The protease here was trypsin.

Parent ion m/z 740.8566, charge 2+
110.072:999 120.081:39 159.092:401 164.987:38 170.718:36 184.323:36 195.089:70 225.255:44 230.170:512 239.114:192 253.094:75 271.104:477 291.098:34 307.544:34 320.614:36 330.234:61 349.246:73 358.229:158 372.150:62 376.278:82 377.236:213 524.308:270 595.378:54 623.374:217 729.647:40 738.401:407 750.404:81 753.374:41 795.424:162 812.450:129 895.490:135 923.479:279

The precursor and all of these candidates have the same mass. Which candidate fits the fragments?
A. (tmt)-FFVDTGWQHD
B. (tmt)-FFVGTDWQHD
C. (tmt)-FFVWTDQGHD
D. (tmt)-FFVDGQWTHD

D ((tmt)-FFVDGQWTHD).

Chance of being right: 99%
Explained peaks: 110.072 imm(H) | 230.170 intact tag | 271.104 y_2 | 738.401 b_4 | 159.092 imm(W) | 923.479 b_6 | 524.308 b_2 | 623.374 b_3 | 377.236 b_1 | 239.114 internal-TH | 795.424 b_5 | 895.490 a_6 | 253.094 y_2-H2O | 349.246 a_1 | 372.150 y_3 | 595.378 a_3 | 120.081 imm(F)